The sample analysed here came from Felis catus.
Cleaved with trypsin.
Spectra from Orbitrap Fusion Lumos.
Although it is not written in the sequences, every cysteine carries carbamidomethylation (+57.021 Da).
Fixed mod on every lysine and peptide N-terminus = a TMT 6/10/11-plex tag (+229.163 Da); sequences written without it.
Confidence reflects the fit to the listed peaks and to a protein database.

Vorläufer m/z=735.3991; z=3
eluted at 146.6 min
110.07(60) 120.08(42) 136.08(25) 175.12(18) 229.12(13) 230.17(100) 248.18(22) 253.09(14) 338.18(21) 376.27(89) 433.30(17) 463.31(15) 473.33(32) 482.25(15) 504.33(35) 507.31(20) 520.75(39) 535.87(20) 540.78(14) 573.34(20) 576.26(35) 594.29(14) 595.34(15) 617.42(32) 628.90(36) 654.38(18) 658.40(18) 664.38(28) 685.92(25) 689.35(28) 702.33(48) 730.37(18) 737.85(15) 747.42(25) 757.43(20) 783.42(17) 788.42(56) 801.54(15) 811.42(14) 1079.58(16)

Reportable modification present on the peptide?
Yes, this peptide has deamidation on N7.

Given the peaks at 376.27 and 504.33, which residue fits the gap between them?
Delta = 128.06; match: glutamine (Q) (residue mass 128.06).

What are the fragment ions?
y1 +K at 376.27; y2 +Q at 504.33; y3 +I at 617.42; y5 +AI at 801.54; b3 +ACD at 576.26; b4 +L at 689.35; b5 +V at 788.42; b7++ +HN[Deamidated] at 520.75; b8++ +F at 594.29; b10++ +TD at 702.33; b11++ +A at 737.85; int DL at 229.12; int HN[Deamidated] at 253.09; imm. H at 110.07; imm. F at 120.08; intact tag at 230.17

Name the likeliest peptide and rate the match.
ACDLVHN[Deamidated]FTDAIIQK
Assignment confidence: 98%

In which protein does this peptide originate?
Uncharacterized protein (A0ABI8ALF3), residues 86 to 100.

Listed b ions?
b3, b4, b5, b7, b8, b10 and b11.

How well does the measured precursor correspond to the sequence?
Calculation gives m/z 735.3977, hence an error of +1.9 ppm.